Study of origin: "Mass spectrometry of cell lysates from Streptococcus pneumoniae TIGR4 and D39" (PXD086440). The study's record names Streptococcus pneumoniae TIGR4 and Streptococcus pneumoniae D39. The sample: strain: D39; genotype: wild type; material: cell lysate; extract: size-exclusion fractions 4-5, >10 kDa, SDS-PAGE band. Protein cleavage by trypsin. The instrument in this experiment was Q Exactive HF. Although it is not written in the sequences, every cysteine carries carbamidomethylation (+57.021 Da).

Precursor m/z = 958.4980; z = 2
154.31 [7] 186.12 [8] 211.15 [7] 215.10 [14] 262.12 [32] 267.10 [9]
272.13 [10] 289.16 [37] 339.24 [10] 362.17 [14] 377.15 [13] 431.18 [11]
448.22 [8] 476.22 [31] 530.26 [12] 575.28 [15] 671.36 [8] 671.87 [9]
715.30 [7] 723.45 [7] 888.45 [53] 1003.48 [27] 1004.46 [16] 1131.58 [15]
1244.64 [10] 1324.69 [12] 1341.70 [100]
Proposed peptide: VDFNVPLKDGVITNDNR (near certain, 99%)
Modified residues: none; Molecular formula: C83H134N24O28; Bond coverage: 9 of 16; Source protein: Phosphoglycerate kinase (pgk, Q04LZ5); Residues the ladder does not order: V1-D2, G10-D15, N16-R17
Marked peaks: b2 at 215.10; int(FN) at 262.12; y2 at 289.16; int(PLK) at 339.24; b3 at 362.17; int(DFN) at 377.15; a4 at 448.22; b4 at 476.22; b5 at 575.28; y12(2+) at 671.36; y8 at 888.45; y9 at 1003.48; y10 at 1131.58; y11 at 1244.64; y12-NH3 at 1324.69; y12 at 1341.70